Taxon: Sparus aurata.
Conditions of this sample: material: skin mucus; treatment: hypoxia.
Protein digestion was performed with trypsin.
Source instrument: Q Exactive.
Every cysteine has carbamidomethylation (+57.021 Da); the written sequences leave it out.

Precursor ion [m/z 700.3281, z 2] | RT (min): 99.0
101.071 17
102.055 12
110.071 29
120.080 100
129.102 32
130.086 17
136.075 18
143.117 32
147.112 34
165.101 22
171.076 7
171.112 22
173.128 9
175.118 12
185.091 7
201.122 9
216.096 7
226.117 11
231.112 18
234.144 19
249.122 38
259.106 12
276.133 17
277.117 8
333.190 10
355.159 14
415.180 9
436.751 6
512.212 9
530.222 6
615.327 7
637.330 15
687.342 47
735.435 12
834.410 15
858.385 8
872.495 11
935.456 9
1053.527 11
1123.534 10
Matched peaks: 147.112 y1, 333.190 y2, 687.342 y5, 834.410 y6, 935.456 y7, 1123.534 y9, 277.117 b2, 129.102 y1-H2O, 130.086 y1-NH3, 259.106 b2-H2O, 102.055 a1, 249.122 a2, 226.117 int. PQ, 355.159 int. PQE, 101.071 imm(Q), 120.080 imm(F)
Call: EFSTTFPQEWK, very strong
Modifications: none | Theoretical neutral mass: 1398.6456 Da | Share of listed intensity explained: 54% | Bond coverage: 6 of 10 | Source protein: Eukaryotic translation initiation factor 2-alpha kinase 2 (A0A671VI25) | Location: 596-606 | Measured neutral mass: 1398.642 Da | Order taken from the database: E1-F2, S3-T4, P7-E9
Looks chimeric with: AVEDIHGLFALSK, charge 2, m/z 700.38; its peaks: 171.112 b2, 234.144 y2, 415.180 b4, 735.435 y7, 872.495 y8, 1053.527 b10